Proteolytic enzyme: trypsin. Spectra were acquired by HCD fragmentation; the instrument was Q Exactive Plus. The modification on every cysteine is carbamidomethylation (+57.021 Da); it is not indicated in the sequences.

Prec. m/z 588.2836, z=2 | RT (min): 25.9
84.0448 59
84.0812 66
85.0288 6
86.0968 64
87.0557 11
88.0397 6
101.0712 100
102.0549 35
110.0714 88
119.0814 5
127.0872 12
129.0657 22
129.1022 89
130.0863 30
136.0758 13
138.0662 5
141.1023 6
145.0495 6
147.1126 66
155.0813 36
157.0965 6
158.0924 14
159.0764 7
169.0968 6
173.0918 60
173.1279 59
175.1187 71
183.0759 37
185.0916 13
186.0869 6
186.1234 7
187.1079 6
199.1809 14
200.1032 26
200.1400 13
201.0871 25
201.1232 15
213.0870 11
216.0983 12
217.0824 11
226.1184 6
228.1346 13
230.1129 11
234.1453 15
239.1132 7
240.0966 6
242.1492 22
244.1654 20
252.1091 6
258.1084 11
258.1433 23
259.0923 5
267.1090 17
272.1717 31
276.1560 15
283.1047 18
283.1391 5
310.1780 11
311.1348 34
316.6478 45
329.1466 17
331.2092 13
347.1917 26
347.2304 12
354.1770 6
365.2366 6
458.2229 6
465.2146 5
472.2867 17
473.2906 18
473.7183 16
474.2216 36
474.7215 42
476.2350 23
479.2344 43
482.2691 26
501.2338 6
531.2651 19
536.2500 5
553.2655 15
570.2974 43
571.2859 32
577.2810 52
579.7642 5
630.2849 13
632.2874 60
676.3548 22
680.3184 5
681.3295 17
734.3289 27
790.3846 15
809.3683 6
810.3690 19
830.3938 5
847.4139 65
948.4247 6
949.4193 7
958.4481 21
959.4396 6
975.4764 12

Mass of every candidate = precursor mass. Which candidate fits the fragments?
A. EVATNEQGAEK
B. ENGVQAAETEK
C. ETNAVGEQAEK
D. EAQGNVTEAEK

The answer is EAQGNVTEAEK, option D. In terms of matched b and y ions, the counts are 4 for A, 3 for B, 3 for C and 11 for D.

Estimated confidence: 0.99
Assignments: imm. Q (101.0712), y(1)-H2O+ (129.1022), imm. K-NH3 (84.0812), y(1)+ (147.1126), y(8)+ (847.4139), a(2)+ (173.0918), imm. E-H2O (84.0448), y(5)+ (577.2810), y(9)-H2O++ (479.2344), b(2)-H2O+ (183.0759), a(1)+ (102.0549), b(3)-H2O+ (311.1348), y(1)-NH3+ (130.0863), y(3)+ (347.1917), b(2)+ (201.0871), y(2)-H2O+ (258.1433), y(4)+ (476.2350), y(6)+ (676.3548), y(9)-NH3+ (958.4481), b(3)+ (329.1466), y(2)+ (276.1560), y(7)+ (790.3846), y(9)+ (975.4764), imm. N (87.0557), y(4)-H2O+ (458.2229), y(8)-NH3+ (830.3938), precursor-NH3++ (579.7642)